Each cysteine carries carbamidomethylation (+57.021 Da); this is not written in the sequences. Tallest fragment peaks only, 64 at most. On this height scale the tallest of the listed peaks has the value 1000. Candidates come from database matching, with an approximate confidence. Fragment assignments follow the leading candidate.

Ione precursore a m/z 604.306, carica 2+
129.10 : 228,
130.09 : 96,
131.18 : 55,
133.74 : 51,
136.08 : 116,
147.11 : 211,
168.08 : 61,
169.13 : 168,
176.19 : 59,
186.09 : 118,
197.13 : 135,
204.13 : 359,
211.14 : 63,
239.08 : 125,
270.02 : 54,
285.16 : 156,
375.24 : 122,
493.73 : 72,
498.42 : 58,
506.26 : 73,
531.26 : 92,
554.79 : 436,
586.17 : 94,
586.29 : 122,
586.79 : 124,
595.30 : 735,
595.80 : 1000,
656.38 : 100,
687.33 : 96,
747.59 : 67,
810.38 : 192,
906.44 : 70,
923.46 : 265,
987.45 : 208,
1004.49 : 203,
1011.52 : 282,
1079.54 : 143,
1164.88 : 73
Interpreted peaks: y1-18 = 129.10, y1-17 = 130.09, y1 = 147.11, b2-18 = 168.08, b2 = 186.09, y2 = 204.13, b3 = 285.16, precursor-18^2 = 595.30, precursor-17^2 = 595.80, y8 = 810.38, y9-17 = 906.44, y9 = 923.46, b10-17 = 987.45, b10 = 1004.49, y11 = 1079.54
ID: QGVLNNIGADGK + a sodium ion in place of a proton (+21.982 Da) (site open)
Match confidence: probable
Protein: glucan 1,4-alpha-glucosidase (AO090003000321, Q2ULP9)

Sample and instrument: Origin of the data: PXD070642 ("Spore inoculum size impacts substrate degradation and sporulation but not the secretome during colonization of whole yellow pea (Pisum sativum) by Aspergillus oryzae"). Organisms in this study: Lathyrus oleraceus and Aspergillus oryzae RIB40. Aqueous extracts of colonized peas; SDC lysis, TCEP/CAA reduction-alkylation, Lys-C/trypsin digestion, C18 cleanup; nanoLC C18 85 min gradient, Orbitrap Exploris 480 DDA HCD, technical triplicates. Sample conditions: material: aqueous extract of colonized pea; time: 7 days; medium: whole yellow pea (solid-state fermentation). Digestion of the proteins employed trypsin. Source instrument: Orbitrap Exploris 480.